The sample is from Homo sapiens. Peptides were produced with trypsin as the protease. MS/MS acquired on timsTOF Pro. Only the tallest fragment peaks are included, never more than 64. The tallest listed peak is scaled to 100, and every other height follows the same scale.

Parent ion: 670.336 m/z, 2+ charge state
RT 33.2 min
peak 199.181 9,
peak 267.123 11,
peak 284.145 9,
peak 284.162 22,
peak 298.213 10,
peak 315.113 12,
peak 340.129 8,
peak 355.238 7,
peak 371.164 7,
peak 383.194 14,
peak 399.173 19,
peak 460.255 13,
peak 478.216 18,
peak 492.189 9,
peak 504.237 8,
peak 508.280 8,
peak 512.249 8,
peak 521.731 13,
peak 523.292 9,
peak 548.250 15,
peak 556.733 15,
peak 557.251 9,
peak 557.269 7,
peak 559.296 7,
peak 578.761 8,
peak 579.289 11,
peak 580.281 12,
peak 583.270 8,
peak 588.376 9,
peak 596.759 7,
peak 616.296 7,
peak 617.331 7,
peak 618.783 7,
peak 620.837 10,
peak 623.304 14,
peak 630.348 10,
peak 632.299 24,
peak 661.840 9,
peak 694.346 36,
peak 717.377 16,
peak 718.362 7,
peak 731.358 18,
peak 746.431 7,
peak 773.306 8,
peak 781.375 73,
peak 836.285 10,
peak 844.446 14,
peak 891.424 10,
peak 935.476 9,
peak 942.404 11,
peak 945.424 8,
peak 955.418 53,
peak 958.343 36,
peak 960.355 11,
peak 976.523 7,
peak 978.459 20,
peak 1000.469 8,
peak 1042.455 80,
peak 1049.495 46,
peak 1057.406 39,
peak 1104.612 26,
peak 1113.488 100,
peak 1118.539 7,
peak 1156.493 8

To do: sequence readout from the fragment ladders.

A neutral mass of 1338.657 Da follows from the precursor at m/z 670.336 with charge 2+.

y series from the C-terminal end, starting value H2O + H+ (19.018):
y ion 508.280: +489.262 = a stretch that the mass alone does not identify
y ion 623.304: +115.024 = D
y ion 694.346: +71.042 = A
y ion 781.375: +87.029 = S
y ion 955.418: +174.043 = C(+71.04)
y ion 1042.455: +87.037 = S
y ion 1113.488: +71.033 = A
End of the y ladder to MH+: 226.18 = a gap consistent with L/I + L/I

The b series is read from the N-terminus and starts from a proton (1.007):
b ion 298.213: +297.206 = a stretch that the mass alone does not identify
b ion 559.296: +261.083 = a gap that could be C(+71.04) + S, or M(+15.99) + N

That gives {226.18}ASC(pam)SAD{489.262}; these steps do not settle the rest.

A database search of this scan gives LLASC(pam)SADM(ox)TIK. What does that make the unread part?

226.18: LL, 226.168 by calculation
489.262: M(ox)TIK, 489.262 by calculation
The whole peptide comes to 1338.652 Da, against 1338.657 measured.

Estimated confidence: confident
Fragment ions: a2 199.18 | b3 298.21 | y8++ 478.22 | y4 508.28 | y9++ 521.73 | y10-H2O++ 548.25 | y10++ 557.25 | b5 559.30 | y5 623.30 | y6-CH4SO 630.35 | y6 694.35 | y7-CH4SO 717.38 | y7 781.38 | y8-CH4SO 891.42 | y8 955.42 | y9-CH4SO 978.46 | y9 1042.46 | y10-CH4SO 1049.50 | y10 1113.49